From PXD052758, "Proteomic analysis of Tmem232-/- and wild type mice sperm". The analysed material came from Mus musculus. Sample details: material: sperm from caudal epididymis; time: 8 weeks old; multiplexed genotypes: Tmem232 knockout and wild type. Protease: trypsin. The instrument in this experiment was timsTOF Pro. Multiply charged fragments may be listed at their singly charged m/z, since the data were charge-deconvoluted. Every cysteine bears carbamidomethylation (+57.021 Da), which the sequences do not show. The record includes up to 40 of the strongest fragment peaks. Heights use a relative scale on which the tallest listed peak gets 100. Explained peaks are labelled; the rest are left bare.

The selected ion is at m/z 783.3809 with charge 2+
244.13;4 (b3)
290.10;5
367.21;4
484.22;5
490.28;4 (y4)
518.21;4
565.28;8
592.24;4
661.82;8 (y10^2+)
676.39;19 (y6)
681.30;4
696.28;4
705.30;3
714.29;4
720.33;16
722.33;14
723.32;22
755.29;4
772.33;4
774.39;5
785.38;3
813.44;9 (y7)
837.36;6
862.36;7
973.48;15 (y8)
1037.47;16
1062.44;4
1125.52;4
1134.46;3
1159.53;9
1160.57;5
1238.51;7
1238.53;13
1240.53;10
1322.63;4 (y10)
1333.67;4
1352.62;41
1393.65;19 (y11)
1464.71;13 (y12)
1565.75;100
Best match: TAAYWCHSVTELK
Reliability: fairly high, 90%
Modifications: only the fixed ones
Monoisotopic mass: 1564.7344 Da
Mass error: +8.2 ppm
Bond coverage: 7 of 12
Observed mass: 1564.747 Da